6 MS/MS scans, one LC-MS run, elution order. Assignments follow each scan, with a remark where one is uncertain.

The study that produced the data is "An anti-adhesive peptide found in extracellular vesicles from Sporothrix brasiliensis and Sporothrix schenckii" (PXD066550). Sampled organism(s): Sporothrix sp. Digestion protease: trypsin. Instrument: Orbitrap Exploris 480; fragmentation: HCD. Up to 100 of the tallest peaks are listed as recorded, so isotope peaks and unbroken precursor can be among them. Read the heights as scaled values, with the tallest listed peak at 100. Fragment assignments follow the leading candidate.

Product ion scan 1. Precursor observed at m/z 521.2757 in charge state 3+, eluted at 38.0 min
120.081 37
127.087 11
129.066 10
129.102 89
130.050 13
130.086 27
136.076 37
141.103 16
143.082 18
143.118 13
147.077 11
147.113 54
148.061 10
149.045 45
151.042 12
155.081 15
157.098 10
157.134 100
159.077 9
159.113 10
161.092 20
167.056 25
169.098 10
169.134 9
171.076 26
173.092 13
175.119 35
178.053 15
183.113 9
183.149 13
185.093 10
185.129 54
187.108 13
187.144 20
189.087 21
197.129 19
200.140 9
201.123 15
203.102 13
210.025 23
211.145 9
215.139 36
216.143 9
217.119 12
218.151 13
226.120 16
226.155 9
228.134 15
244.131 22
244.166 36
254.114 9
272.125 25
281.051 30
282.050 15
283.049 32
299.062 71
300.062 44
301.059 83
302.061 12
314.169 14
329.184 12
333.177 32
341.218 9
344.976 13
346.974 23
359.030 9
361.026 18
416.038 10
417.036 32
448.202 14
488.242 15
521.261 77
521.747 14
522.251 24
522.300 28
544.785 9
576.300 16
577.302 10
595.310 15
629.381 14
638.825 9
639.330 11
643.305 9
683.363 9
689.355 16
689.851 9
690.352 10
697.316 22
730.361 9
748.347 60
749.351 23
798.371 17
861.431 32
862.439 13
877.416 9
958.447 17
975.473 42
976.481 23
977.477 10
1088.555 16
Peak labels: none
Peptide call: no peptide assigned

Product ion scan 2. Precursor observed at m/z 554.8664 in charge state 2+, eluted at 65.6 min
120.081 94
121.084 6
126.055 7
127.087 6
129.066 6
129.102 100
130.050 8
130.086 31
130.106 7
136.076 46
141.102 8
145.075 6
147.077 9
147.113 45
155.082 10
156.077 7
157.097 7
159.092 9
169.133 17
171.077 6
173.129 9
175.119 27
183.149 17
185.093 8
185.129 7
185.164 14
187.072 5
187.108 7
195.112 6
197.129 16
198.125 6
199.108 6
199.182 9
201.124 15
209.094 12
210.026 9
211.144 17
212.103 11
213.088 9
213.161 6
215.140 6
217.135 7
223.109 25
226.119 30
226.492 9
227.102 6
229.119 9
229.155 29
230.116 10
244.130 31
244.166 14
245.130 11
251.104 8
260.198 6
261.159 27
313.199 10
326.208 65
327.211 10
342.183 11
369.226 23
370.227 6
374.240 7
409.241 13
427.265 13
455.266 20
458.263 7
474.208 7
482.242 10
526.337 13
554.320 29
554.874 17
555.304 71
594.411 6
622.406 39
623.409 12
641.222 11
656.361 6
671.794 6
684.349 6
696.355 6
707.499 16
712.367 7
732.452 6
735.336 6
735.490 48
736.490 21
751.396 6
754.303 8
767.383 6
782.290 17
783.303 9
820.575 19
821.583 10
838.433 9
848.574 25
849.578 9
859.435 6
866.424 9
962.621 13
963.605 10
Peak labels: 147.113 (y1+ +K), 261.159 (y2+ +N), 374.240 (y3+ +I), 244.166 (y4++ +I), 157.097 (b1+ +(+43.01)-I), 313.199 (b2+ +R), 622.406 (b5+ +PVI), 735.490 (b6+ +I), 848.574 (b7+ +I), 962.621 (b8+ +N), 130.086 (y1-NH3+), 244.130 (y2-NH3+), 129.102 (a1+), 594.411 (a5+), 707.499 (a6+), 820.575 (a7+), 130.106 (a1+ 13C), 623.409 (b5+ 13C), 736.490 (b6+ 13C), 821.583 (a7+ 13C), 849.578 (b7+ 13C)
Peptide call: (+43.01)-IRPVIIINK
ID confidence: 75%

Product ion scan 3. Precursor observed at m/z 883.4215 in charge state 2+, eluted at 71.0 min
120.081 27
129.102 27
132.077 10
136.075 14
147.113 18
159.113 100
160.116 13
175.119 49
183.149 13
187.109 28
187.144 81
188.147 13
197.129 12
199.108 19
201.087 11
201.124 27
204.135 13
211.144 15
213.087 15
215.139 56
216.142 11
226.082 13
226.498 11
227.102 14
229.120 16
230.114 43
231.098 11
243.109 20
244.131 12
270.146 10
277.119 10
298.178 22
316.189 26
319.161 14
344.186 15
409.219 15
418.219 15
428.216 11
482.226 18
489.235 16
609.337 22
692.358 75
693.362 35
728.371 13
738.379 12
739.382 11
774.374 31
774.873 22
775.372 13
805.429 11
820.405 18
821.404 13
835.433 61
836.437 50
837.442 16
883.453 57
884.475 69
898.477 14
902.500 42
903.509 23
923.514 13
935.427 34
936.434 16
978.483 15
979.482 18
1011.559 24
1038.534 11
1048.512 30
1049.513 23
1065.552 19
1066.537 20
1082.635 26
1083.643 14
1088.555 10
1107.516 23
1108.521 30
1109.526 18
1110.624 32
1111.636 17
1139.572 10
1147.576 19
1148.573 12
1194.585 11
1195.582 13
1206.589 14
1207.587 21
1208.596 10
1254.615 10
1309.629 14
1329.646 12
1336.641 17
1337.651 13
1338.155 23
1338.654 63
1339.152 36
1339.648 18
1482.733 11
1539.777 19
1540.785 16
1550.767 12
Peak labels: 175.119 (y1+ +R), 820.405 (y7+), 935.427 (y8+ +D), 1048.512 (y9+ +I), 1147.576 (y10+ +V), 229.120 (b2+ +DL), 201.124 (a2+), 821.404 (y7+ 13C), 936.434 (y8+ 13C), 1049.513 (y9+ 13C), 1148.573 (y10+ 13C)
Peptide call: DLQNM(+15.99)VIDQGTMLDR via the M+1 peak
ID confidence: 80%

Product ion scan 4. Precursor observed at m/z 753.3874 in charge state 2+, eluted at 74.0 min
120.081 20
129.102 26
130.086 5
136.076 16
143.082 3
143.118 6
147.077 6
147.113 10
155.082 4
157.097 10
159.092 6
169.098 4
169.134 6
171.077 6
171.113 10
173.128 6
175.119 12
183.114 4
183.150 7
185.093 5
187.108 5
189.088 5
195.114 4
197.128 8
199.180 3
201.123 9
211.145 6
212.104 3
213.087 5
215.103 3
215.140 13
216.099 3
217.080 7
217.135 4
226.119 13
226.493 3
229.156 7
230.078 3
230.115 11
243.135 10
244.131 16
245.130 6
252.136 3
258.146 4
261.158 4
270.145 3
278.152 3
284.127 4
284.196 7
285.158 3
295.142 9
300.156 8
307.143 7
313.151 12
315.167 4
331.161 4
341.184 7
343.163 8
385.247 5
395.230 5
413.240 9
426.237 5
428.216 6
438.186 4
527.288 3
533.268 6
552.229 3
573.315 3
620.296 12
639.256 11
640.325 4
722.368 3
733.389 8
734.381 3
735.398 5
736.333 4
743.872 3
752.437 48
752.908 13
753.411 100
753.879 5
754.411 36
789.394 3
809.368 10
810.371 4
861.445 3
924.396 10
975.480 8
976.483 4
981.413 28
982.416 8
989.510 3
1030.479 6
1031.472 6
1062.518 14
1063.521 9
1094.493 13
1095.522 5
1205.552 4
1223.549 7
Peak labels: 147.113 (y1+ +K), 261.158 (y3+ +GG), 533.268 (y7+), 620.296 (y8+ +S), 733.389 (y9+ +L), 861.445 (y10+ +Q), 975.480 (y11+ +N), 1062.518 (y12+ +S), 157.097 (b1+ +(+43.01)-L), 244.131 (b2+ +S), 331.161 (b3+ +S), 130.086 (y1-NH3+), 187.108 (y2-NH3+), 315.167 (y4-NH3+), 226.119 (b2-H2O+), 313.151 (b3-H2O+), 426.237 (b4-H2O+), 129.102 (a1+), 216.099 (int. GSA), 258.146 (int. LSG), 976.483 (y11+ 13C), 1063.521 (y12+ 13C)
Peptide call: (+43.01)-LSSISNQLSGGSAGGK
ID confidence: 90%
Calculated monoisotopic mass: 1504.7481 Da
Order taken from the database: G10-A13

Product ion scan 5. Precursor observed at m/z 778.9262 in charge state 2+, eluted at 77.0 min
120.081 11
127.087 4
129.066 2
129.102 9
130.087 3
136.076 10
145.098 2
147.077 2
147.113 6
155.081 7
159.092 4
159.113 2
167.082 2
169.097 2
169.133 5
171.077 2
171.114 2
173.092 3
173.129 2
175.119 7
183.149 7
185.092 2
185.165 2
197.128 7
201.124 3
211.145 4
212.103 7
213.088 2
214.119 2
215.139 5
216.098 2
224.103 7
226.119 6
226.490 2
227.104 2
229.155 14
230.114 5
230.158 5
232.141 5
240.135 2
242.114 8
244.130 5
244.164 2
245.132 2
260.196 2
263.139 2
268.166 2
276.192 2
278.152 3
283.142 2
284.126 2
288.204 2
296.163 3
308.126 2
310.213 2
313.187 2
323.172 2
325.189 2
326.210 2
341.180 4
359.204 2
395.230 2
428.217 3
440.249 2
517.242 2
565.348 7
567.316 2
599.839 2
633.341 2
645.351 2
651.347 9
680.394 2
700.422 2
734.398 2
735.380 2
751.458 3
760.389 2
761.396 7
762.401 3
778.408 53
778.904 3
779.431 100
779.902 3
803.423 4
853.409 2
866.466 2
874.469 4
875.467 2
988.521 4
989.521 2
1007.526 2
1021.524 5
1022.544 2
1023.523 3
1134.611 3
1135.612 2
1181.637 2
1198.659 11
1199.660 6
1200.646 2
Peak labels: 147.113 (y1+ +K), 645.351 (y7+), 803.423 (y9+ +SA), 874.469 (y10+ +A), 1021.524 (y11+ +F), 1134.611 (y12+ +L), 155.081 (b2+ +GP), 226.119 (b3+ +A), 323.172 (b4+ +P), 129.102 (y1-H2O+), 130.087 (y1-NH3+), 229.155 (y2-NH3+), 1007.526 (b12-H2O+), 127.087 (a2+), 212.103 (int. ASA-H2O), 216.098 (int. SAG), 230.114 (int. ASA), 268.166 (int. APV), 310.213 (int. PVL), 120.081 (imm. F), 230.158 (y2-NH3+ 13C), 875.467 (y10+ 13C), 1135.612 (y12+ 13C)
Peptide call: GPAPVLFASAGGDGLVK via the M+1 peak
ID confidence: 90%
Calculated monoisotopic mass: 1554.8406 Da
Order taken from the database: G1-P2, S9-A10, G11-V16

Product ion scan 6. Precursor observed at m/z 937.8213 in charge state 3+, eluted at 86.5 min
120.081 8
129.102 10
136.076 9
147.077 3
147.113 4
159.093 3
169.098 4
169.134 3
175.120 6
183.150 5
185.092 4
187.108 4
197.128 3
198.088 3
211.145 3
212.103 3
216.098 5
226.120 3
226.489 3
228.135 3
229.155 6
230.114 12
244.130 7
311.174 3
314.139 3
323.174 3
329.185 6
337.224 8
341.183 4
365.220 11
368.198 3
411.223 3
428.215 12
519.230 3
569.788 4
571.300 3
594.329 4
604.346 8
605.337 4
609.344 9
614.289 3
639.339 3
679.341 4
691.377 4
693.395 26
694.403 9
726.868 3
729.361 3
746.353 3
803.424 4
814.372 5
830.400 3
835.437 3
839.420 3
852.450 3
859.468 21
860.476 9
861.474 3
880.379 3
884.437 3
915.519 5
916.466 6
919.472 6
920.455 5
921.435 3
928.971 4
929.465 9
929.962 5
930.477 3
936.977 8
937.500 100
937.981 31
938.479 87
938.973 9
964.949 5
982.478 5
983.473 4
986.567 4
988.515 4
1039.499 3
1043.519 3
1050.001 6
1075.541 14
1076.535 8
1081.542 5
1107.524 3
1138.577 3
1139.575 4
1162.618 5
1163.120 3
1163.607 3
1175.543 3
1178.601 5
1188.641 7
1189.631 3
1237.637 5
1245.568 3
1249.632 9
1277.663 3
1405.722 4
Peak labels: 147.113 (y1+ +K), 604.346 (y6+), 691.377 (y7+ +S), 859.468 (y9+ +PA), 988.515 (y10+ +E), 1075.541 (y11+ +S), 1188.641 (y12+ +I), 679.341 (b6+), 835.437 (b8+ +VG), 982.478 (b9+ +M(+15.99)), 1081.542 (b10+ +V), 1138.577 (b11+ +G), 569.788 (b11++), 1237.637 (b12+ +V), 726.868 (b14++ +NT), 129.102 (y1-H2O+), 229.155 (y2-NH3+), 1178.601 (y24-H2O++), 746.353 (b15-H2O++), 314.139 (int. SEP), 120.081 (imm. F), 860.476 (y9+ 13C), 861.474 (y9+ 13C2), 983.473 (b9+ 13C), 1076.535 (y11+ 13C), 1139.575 (b11+ 13C)
Peptide call: VAEHLEVGM(+15.99)VGVNTGLISEPASPFGGVK via the M+1 peak
ID confidence: 99%
Calculated monoisotopic mass: 2809.4320 Da
Order taken from the database: V1-E6, V7-G8, N13-T14, G15-L16, P20-A21, P23-V27